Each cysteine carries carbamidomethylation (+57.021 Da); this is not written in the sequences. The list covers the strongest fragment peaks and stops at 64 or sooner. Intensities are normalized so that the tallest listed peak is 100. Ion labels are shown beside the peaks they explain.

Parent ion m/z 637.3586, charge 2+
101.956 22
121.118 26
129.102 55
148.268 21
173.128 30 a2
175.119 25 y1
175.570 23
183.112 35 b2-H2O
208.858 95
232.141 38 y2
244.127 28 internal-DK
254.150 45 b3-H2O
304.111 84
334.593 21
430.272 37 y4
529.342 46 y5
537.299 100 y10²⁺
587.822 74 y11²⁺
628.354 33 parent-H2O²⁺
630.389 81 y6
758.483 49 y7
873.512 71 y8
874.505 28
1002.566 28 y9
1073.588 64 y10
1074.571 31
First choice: VTAEDKTVVVGR
Chance of being right: 0.99
PTMs: none; Elemental formula: C54H96N16O19; Share of listed intensity explained: 66%; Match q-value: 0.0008; Neutral mass: 1272.703 Da; Residues whose order the peaks leave open: none

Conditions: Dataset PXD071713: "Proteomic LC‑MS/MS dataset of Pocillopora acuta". This one is from Pocillopora acuta. Sample conditions: material: whole larvae (pool of 10); time: stage 4 settler. For digestion, trypsin was used. Which instrument and fragmentation? Q Exactive HF and HCD.